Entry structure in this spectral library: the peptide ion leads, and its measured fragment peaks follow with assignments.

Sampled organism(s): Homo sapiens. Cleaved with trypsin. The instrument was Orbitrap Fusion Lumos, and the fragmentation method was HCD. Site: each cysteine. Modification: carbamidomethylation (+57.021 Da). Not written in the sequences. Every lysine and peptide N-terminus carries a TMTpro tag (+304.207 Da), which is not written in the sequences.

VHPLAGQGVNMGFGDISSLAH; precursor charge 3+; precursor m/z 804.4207
110.071 206 immonium H
120.081 87 immonium F
149.477 63
149.487 89
149.492 61
149.497 102
149.502 68
149.506 121
149.511 157
149.516 185
149.522 304
149.527 210
149.531 491
149.537 791
149.543 517
149.548 233
149.553 319
149.558 203
149.563 166
149.568 131
149.573 73
149.578 98
149.583 64
149.587 93
149.593 62
149.597 61
156.077 404 y1
178.404 229
178.411 125
183.149 124
227.114 228 y2
271.175 179 b2 2+
305.214 81 intact tag
319.701 112 b3 2+
340.198 65 y3
362.246 468
376.243 235 b4 2+
376.288 74 a1
404.283 320 b1
411.762 257 b5 2+
427.230 84 y4
440.273 161 b6 2+
448.786 146
451.320 93
490.304 71
504.302 174 b7 2+
508.343 68
513.347 135 a2
514.262 133 y5
532.813 500 b8 2+
541.343 999 b2
568.350 83
582.347 120 b9 2+
627.346 66 y6
639.369 184 b10 2+
733.400 70 b12 2+
733.900 75 b12 2+ M+1
751.479 121 b4
799.395 121 y8
822.517 91 b5
892.958 68 b15 2+
893.460 95 b15 2+ M+1
1003.485 156 y10
1248.567 90 y12
Reliability: confident, 99%

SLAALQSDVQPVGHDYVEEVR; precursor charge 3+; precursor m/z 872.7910
110.071 30 immonium H
144.402 27
144.513 24
167.092 32 int(GH-CO)
169.133 72
175.119 88 y1
178.408 361
187.107 28
195.087 35 int(GH)
198.087 26
242.149 81 int(LQ)
254.150 26 int(PVG)
274.187 204 y2
302.134 28 int(SDV)
310.114 29 int(GHD)
313.114 64 int(QSD-H2O)
324.206 48
331.124 91 int(QSD)
380.748 159
392.246 72 b1
403.230 64 y3
444.208 34 int(LQSD)
488.293 45
505.331 119 b2
506.236 38 int(PVGHD)
523.748 62 y8 2+
532.272 50 y4
552.259 83 y9 2+
576.368 371 b3
601.794 26 y10 2+
619.411 29 a4
631.341 62 y5
646.402 36
647.405 999 b4
650.320 224 y11 2+
705.344 74 y12-H2O 2+
705.839 123 y12-NH3 2+
732.494 34 a5
760.489 569 b5
794.404 273 y6
867.452 48
888.547 178 b6
909.431 190 y7
975.580 43 b7
1026.451 38
1046.489 104 y8
1073.589 26
1090.606 317 b8
1103.511 314 y9
1125.520 27
1189.674 153 b9
1202.579 114 y10
1206.697 27
1281.621 33 y11-H2O
1282.615 49 y11-NH3
1299.632 892 y11
1317.733 93 b10
1409.679 29 y12-H2O
1410.669 118 y12-NH3
1427.690 64 y12
1428.694 73 y12 M+1
1526.758 42 y13
1527.762 45 y13 M+1
1729.817 41
Reliability: confident, 99%

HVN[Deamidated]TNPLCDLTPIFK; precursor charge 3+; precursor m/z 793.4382
136.075 51
149.430 53
149.440 52
149.449 55
149.455 53
149.459 48
149.464 66
149.474 83
149.479 62
149.483 96
149.489 101
149.493 91
149.498 130
149.503 86
149.508 189
149.513 190
149.518 289
149.523 381
149.528 282
149.533 757
149.538 999
149.544 548
149.548 304
149.554 403
149.559 232
149.563 221
149.569 144
149.573 98
149.578 130
149.583 81
149.588 119
149.593 69
149.597 75
149.603 70
149.607 50
149.612 71
149.622 63
149.627 49
149.637 49
149.646 55
178.407 634
183.149 150
230.170 59
305.214 67 intact tag
422.229 74
427.228 96 b5-H2O 2+
436.233 253 b5 2+
442.273 72 b1
451.320 239 y1
484.760 195 b6 2+
486.201 117 int(PLCD)
541.301 58 b7 2+
541.341 52 b2
598.388 309 y2
607.875 59
656.369 55 b3
678.830 203 b9 2+
711.473 60 y3
748.488 54
808.525 435 y4
853.450 48 b5-H2O
871.459 277 b5
909.572 85 y5
1081.596 66 b7
Reliability: fairly confident, 90%
Other contenders: HVNTN[Deamidated]PLCDLTPIFK | doubtful, 10%

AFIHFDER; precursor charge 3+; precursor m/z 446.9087
110.071 767 immonium H
120.081 236 immonium F
149.462 42
149.477 50
149.481 43
149.486 72
149.491 48
149.496 77
149.501 59
149.506 83
149.511 126
149.516 134
149.521 239
149.526 174
149.531 340
149.536 620
149.542 453
149.547 183
149.552 251
149.557 173
149.562 129
149.567 114
149.572 54
149.577 83
149.582 54
149.587 69
149.592 54
149.597 43
149.602 51
149.611 49
158.092 46 y1-NH3
175.119 249 y1
178.408 325
257.139 67 int(HF-CO)
269.124 55
274.690 46
285.134 91 int(HF)
287.134 62 y2-NH3
304.161 999 y2
305.214 94 intact tag
310.707 49
346.225 195
347.730 51
348.256 100 a1
352.161 167 y5 2+
376.251 572 b1
382.150 57
396.758 76
397.257 212
400.161 65 int(HFD)
419.188 95 y3
451.320 66
495.325 162 a2
523.319 724 b2
548.373 153
566.256 316 y4
608.409 90 a3
620.407 93
632.370 97
636.403 263 b3
691.443 112
703.314 282 y5
816.398 73 y6
963.466 79 y7
Reliability: confident, 99%